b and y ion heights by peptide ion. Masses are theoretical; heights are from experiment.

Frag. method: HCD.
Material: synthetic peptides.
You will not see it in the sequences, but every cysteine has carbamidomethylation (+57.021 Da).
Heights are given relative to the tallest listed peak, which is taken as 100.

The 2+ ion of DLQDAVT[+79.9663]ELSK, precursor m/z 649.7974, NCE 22
147.113	20	y1
229.118	38	b2
234.145	28	y2
347.229	13	y3
357.177	25	b3
472.204	22	b4
535.742	100	y9 2+
543.241	31	b5
642.309	22	b6
657.286	47	y5
756.354	32	y6
827.391	34	y7
942.418	94	y8
1065.450	8	b9

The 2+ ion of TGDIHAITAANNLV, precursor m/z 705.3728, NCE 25
231.170	10	y2
274.103	2	b3
345.213	2	y3
440.730	2	b9 2+
459.256	2	y4
476.248	4	b10 2+
524.246	5	b5
530.293	2	y5
533.270	21	b11 2+
590.291	100	b12 2+
595.283	7	b6
646.833	58	b13 2+
702.378	3	y7
708.367	18	b7
809.415	8	b8
880.452	9	b9
951.489	18	b10
1065.532	13	b11
1179.575	21	b12

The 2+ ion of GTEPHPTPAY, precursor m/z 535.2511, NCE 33
159.076	13	b2
182.081	100	y1
253.118	7	y2
288.119	1	b3
310.145	6	b6 2+
350.171	41	y3
360.669	2	b7 2+
385.172	2	b4
409.196	4	b8 2+
451.219	3	y4
522.231	26	b5
548.271	17	y5
619.283	5	b6
685.330	8	y6
720.331	32	b7
782.383	24	y7
817.384	2	b8
888.421	69	b9
911.426	5	y8

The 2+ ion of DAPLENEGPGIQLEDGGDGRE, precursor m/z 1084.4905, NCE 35
187.071	5	b2
284.124	28	b3
304.162	3	y2
361.183	68	y3
397.208	7	b4
476.210	6	y4
526.251	6	b5
533.231	5	y5
590.253	100	y6
640.294	8	b6
671.815	7	y13 2+
700.326	3	y14 2+
705.280	36	y7
769.336	5	b7
826.358	1	b8
834.322	24	y8
947.406	29	y9
991.458	5	y19 2+
1075.465	36	y10
1188.549	6	y11
1245.571	7	y12
1342.623	28	y13
1399.645	30	y14
1528.687	4	y15
1642.730	1	y16